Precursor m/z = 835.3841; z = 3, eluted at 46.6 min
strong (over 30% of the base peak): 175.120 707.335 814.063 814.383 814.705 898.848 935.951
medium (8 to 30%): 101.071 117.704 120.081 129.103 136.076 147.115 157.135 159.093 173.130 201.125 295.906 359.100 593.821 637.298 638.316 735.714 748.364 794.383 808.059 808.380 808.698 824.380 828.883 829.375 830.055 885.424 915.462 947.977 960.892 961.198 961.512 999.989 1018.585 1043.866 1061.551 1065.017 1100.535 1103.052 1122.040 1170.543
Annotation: 175.120 y1 +R, 637.298 y5, 707.335 y11^2, 828.883 y13^2 +QD, 885.424 y14^2 +L, 935.951 y15^2 +T, 999.989 y16^2 +K, 1170.543 y19-17^2, 359.100 b3-18, 794.383 b13-18^2, 829.375 parent-18^3, 101.071 Q immonium, 120.081 F immonium
Proposed sequence: M(ox)DNEKTLQDMINRFDEAFDR (probable)
Monoisotopic mass: 2503.1108 Da
Precursor mass error: +7.9 ppm
Explained intensity: 29%
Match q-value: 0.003
Measured neutral mass: 2503.130 Da

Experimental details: The sample: material: cells; genotype: wild type; treatment: electron donor: methanol; dose: 20 mM; medium: sulfate basal medium with cobalt and vitamin B12; time: mid-exponential phase. Proteolysis was carried out with trypsin. The instrument was Orbitrap Exploris 480, and the fragmentation method was HCD.